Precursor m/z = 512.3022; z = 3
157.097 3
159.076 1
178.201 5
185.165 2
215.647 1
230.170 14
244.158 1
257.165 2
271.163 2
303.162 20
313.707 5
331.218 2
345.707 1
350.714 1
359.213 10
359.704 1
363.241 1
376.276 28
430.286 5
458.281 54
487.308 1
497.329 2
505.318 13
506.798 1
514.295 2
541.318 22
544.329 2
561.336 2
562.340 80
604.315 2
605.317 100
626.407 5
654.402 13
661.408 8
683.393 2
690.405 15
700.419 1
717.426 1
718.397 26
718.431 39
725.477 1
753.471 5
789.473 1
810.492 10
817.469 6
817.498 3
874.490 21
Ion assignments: y1 at 376.28, y2 at 505.32, y3 at 562.34, y4 at 661.41, y5 at 718.43, y6 at 817.50, b1 at 359.21, b2 at 458.28, b3 at 605.32, b4 at 718.40, b5 at 817.47, b6 at 874.49, y2-H2O at 487.31, y2-H2O^2+ at 244.16, y3-H2O at 544.33, y5-H2O at 700.42, y5-H2O^2+ at 350.71, b3-CH4SO at 541.32, b4-CH4SO at 654.40, b5-CH4SO at 753.47, b6-CH4SO at 810.49, a1 at 331.22, a2 at 430.29, a4 at 690.41, a5 at 789.47, internal-VG at 157.10, cleaved tag at 230.17
Match: [TMT6plex]-EVM[Oxidation]IVGVGEK[TMT6plex] (confidence 0.99)
Modified residues: a TMT 6/10/11-plex tag on the N-terminus, oxidation on M3 and a TMT 6/10/11-plex tag on K10 | Precursor error: +0.4 ppm | Bonds covered: 9 of 9 | Species: Mus musculus | Precursor neutral mass: 1533.885 Da | Residues whose order the peaks leave open: none

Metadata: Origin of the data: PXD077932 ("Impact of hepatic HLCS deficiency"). The sample analysed here came from Mus musculus. Sample details: run type: fraction series; material: liver; genotype: Hlcs floxed; time: 24 h fasted; tmt mix: eGFP-injected control and iCre-injected Hlcs liver knockout; fraction: 2. Enzymatic digestion was performed using trypsin. MS instrument: Orbitrap Fusion Lumos | fragmentation: HCD.